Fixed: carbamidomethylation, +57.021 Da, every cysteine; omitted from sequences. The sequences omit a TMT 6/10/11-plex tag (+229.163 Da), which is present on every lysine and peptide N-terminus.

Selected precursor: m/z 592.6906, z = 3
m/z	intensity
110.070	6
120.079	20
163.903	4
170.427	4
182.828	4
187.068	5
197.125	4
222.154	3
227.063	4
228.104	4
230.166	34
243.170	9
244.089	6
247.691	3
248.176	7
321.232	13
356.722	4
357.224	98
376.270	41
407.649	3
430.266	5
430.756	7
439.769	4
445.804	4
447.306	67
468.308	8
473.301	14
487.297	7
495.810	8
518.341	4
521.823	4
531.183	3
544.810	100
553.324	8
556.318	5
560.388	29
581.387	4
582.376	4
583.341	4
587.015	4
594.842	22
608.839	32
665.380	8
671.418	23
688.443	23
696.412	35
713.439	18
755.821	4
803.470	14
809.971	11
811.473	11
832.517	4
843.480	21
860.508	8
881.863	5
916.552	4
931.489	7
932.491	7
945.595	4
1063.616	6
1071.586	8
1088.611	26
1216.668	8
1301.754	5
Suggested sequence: VRLDFLDQLAK
Confidence: very strong, 99%
Competing matches: none found
Modified residues: only the fixed ones; Formula: C76[13C]8H140N18[15N]2O21; Precursor error: -11.9 ppm; Matched intensity: 76%; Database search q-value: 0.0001; Source protein: Lysine-specific demethylase 5A (Kdm5a, Q3UXZ9); Position in protein: 86-96; Organism: Mus musculus; Order not shown by the fragments: V1-R2, L3-D4
Assignments: 120.079 (immonium F), 230.166 (tag ion), 243.170 (b2(2+)), 244.089 (internal DQ), 357.224 (b4(2+)), 376.270 (y1), 430.756 (b5(2+)), 447.306 (y2), 468.308 (b2-17), 487.297 (b6(2+)), 544.810 (b7(2+)), 560.388 (y3), 581.387 (b3-17), 587.015 (prec-17(3+)), 608.839 (b8(2+)), 665.380 (b9(2+)), 671.418 (y4-17), 688.443 (y4), 696.412 (b4-17), 713.439 (b4), 803.470 (y5), 832.517 (a5), 843.480 (b5-17), 860.508 (b5), 916.552 (y6), 1063.616 (y7), 1071.586 (b7-17), 1088.611 (b7), 1216.668 (b8)

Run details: Material from Mus musculus was analysed. Digest: trypsin. The mass spectrometer used was Orbitrap Exploris 240, with HCD as the fragmentation method.